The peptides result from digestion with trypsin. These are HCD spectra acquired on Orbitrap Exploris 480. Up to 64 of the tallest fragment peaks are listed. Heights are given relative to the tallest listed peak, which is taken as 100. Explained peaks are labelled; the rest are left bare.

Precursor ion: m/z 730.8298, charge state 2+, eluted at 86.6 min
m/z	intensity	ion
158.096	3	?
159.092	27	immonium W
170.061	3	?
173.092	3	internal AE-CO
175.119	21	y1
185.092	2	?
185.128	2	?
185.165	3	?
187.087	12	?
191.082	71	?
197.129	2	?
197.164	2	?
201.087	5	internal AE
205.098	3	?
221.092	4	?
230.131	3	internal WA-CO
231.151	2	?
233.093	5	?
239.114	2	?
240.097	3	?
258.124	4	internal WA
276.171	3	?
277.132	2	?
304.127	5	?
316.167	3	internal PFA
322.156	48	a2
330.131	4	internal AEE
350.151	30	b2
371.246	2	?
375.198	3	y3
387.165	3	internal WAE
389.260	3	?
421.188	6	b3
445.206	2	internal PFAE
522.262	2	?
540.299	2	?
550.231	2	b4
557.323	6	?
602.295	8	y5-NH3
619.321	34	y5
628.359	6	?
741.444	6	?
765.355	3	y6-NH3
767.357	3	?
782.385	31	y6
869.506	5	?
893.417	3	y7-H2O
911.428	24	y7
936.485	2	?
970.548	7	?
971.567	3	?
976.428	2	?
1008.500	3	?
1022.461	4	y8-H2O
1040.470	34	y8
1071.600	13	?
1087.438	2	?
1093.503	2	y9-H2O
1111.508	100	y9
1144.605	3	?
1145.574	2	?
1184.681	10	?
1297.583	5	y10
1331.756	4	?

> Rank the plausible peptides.
1. YWAEEYPFAER | 99%

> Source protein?
Juvenile hormone epoxide hydrolase (JHEH, Q6U6J0), residues 101 to 111 (shared; other genes: 1).

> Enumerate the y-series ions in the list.
y1, y3, y5, y6, y7, y8, y9 and y10.

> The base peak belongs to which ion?
The ion observed at m/z 1111.508 is y9. It represents the last 9 residues (AEEYPFAER), charge 1+.

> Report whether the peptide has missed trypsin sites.
There are none.